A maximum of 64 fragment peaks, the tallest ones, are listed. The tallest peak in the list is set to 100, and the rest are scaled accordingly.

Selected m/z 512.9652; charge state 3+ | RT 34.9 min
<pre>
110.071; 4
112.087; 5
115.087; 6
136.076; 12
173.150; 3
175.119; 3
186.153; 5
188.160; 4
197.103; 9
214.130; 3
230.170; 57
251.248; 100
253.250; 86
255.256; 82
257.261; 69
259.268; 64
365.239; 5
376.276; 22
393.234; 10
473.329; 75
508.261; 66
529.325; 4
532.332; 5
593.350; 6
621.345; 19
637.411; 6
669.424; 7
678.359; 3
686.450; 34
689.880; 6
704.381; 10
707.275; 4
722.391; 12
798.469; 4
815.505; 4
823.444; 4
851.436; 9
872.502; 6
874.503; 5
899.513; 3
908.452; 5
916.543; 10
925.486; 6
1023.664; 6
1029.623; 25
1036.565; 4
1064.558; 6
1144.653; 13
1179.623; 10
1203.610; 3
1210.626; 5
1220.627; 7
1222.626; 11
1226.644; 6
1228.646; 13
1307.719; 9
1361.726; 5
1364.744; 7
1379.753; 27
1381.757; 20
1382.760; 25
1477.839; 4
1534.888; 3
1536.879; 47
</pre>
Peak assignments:
- 112.087: imm(R-NH3)
- 136.076: imm(Y)
- 230.170: whole tag
- 365.239: a(1)
- 376.276: y(1)
- 393.234: b(1)
- 473.329: y(2)
- 508.261: b(2)
- 593.350: a(3)
- 621.345: b(3)
- 669.424: y(4)-NH3
- 686.450: y(4)
- 704.381: b(4)-H2O
- 722.391: b(4)
- 798.469: y(5)-NH3
- 823.444: a(5)
- 851.436: b(5)
- 899.513: y(6)-NH3
- 908.452: b(6)
- 916.543: y(6)
- 1029.623: y(7)
- 1036.565: a(7)
- 1064.558: b(7)
- 1144.653: y(8)
- 1536.879: parent
Top candidate: (tmt)-YDITEGRPK(tmt)
Certainty: 0.99
Runners-up: none found
Mods: a TMT 6/10/11-plex tag on the N-terminus and a TMT 6/10/11-plex tag on K9 | Elemental formula: C63[13C]8H115N15[15N]2O20 | Error: +1.6 ppm | Matched intensity: 42% | Bonds covered: 8 of 8 | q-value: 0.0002 | Measured neutral mass: 1535.874 Da

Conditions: The sample material stems from Lathyrus oleraceus subsp. oleraceus. Experimental condition: material: seed protein isolate. Enzymatic digestion was performed using trypsin. Run on Q Exactive.